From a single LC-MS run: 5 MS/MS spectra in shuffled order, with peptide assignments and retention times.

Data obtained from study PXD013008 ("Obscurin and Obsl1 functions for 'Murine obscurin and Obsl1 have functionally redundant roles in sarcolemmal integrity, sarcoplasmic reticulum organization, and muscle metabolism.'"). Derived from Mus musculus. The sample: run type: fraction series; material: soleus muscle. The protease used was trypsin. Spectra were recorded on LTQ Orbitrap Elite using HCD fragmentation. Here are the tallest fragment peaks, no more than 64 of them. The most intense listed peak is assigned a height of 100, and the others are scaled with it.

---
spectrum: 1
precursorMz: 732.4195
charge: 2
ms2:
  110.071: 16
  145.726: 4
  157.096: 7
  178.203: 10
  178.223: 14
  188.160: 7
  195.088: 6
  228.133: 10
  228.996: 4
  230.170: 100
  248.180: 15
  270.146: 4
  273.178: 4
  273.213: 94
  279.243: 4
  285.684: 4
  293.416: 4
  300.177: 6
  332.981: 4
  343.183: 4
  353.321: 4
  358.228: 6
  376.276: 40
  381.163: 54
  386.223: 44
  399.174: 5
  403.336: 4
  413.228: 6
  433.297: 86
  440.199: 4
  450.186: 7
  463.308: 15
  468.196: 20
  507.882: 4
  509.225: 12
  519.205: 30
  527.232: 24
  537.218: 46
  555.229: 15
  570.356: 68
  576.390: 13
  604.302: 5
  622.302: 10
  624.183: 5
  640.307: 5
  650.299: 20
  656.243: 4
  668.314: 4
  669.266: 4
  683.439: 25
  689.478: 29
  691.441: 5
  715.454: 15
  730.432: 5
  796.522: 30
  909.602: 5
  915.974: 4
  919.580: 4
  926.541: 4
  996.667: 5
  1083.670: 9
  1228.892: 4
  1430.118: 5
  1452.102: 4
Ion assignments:
110.07: immonium H
195.09: internal HG
230.17: intact tag
376.28: y1
381.16: b1
433.30: y2
440.20: a2
450.19: b2-H2O
468.20: b2
527.23: a3
537.22: b3-H2O
555.23: b3
570.36: y3
650.30: b4-H2O
668.31: b4
683.44: y4
796.52: y5
909.60: y6
1083.67: y8
Potential peptides:
1. (tmt)-C(triox)SSILLHGK(tmt) (probable)
Eluted at 37.2 min

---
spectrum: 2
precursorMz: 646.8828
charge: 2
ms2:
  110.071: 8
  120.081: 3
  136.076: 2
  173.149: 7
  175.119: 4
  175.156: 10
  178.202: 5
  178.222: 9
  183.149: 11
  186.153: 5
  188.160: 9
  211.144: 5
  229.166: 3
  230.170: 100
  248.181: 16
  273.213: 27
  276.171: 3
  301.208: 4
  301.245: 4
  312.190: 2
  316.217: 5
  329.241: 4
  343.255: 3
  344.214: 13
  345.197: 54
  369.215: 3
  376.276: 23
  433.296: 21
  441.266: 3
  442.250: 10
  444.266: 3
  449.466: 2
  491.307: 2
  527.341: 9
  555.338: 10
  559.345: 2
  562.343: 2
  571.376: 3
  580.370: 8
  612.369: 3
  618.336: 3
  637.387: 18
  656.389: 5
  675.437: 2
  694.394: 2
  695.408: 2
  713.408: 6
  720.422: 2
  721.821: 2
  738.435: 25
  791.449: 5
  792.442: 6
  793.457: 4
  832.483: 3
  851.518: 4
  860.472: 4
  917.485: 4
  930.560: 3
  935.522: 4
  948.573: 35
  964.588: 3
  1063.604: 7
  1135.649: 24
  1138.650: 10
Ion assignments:
120.08: immonium F
183.15: internal PI-CO
211.14: internal PI
230.17: intact tag
312.19: internal PIT
345.20: b1
369.22: internal PITG
376.28: y1
433.30: y2
442.25: b2
527.34: a3
555.34: b3
580.37: y3
637.39: y4
656.39: b4
713.41: b5
720.42: y5-H2O
738.44: y5
851.52: y6
860.47: b6
917.49: b7
930.56: y7-H2O
948.57: y7
Potential peptides:
1. (tmt)-N(deam)PITGFGK(tmt) (secure)
Eluted at 41.3 min

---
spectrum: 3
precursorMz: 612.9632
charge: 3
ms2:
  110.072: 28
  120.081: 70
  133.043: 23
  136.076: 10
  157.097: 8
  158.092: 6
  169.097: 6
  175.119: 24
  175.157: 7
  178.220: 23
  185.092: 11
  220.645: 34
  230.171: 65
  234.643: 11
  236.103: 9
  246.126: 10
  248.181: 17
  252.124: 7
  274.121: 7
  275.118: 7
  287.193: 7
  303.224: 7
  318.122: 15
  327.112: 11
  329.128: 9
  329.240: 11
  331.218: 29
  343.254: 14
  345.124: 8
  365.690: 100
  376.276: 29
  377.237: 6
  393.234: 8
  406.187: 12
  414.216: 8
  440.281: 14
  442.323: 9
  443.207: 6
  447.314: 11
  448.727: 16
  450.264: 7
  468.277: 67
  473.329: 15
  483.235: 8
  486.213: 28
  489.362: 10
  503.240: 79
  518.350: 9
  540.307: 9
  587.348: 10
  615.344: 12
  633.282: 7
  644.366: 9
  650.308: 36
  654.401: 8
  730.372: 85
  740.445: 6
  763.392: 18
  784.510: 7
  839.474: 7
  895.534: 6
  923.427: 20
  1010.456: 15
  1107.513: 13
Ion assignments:
110.07: immonium H
120.08: immonium F
133.04: immonium C(cam)
157.10: internal PS-CO
158.09: y1-NH3
169.10: internal PA
175.12: y1
185.09: internal PS
230.17: intact tag
234.64: b2²⁺
246.13: internal C(cam)L-CO
252.12: y4²⁺
274.12: internal C(cam)L
303.22: a1
318.12: y2-NH3
327.11: internal PSC(cam)-H2O
329.13: internal PAC(cam)
331.22: b1
345.12: internal PSC(cam)
365.69: b4²⁺
406.19: y3
414.22: b5²⁺
440.28: a2
448.73: b6-H2O²⁺
450.26: b2-H2O
468.28: b2
486.21: y4-NH3
503.24: y4
587.35: a3
615.34: b3
633.28: y5-NH3
650.31: y5
730.37: b4
763.39: y6
923.43: y7
1010.46: y8
1107.51: y9
Potential peptides:
1. (tmt)-THFDPSC(cam)LFPAC(cam)R (secure)
Eluted at 50.7 min

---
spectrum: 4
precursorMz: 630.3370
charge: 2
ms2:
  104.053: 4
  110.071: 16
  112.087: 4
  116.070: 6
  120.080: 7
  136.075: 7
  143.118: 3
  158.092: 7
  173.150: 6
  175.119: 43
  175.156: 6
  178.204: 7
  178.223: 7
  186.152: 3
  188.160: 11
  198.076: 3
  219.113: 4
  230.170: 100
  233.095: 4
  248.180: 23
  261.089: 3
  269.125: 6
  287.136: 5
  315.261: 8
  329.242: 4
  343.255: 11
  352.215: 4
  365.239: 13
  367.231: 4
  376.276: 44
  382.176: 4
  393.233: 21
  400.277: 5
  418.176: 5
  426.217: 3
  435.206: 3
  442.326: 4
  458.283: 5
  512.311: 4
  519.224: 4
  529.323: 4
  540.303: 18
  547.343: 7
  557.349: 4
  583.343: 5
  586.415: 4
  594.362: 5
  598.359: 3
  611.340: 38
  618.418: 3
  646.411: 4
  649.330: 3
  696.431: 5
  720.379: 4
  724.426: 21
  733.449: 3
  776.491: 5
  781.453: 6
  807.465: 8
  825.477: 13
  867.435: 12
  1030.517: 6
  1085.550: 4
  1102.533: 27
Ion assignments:
104.05: immonium M
112.09: immonium R-NH3
120.08: immonium F
136.08: immonium Y
158.09: y1-NH3
175.12: y1
230.17: intact tag
287.14: y2-NH3
365.24: a1
393.23: b1
418.18: y3-NH3
435.21: y3
512.31: a2
519.22: y4-NH3
540.30: b2
583.34: a3
611.34: b3
649.33: y5
696.43: a4
720.38: y6
724.43: b4
807.47: b5-H2O
825.48: b5
867.44: y7
1085.55: b7
Potential peptides:
1. (tmt)-YFAITMER (secure)
Eluted at 48.3 min

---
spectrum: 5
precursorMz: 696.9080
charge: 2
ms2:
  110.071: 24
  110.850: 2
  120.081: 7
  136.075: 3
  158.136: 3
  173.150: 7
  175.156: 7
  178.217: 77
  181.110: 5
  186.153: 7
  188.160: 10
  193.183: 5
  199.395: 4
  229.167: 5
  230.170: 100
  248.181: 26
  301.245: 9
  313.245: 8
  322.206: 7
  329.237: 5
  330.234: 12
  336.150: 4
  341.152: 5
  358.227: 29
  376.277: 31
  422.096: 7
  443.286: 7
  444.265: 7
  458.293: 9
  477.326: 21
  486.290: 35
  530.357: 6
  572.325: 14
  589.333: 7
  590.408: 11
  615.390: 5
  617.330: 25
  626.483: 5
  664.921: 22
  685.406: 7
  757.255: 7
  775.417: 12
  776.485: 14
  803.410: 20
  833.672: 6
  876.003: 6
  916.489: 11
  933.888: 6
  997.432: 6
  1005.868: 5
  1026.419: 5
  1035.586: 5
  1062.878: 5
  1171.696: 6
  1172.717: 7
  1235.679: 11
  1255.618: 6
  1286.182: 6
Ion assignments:
230.17: intact tag
330.23: a1
358.23: b1
376.28: y1
458.29: a2
477.33: y2
486.29: b2
589.33: a3
590.41: y3
617.33: b3
775.42: a4
776.49: y4
803.41: b4
916.49: b5
1035.59: y6
Potential peptides:
1. (tmt)-QQMWITK(tmt) (secure)
Eluted at 42.3 min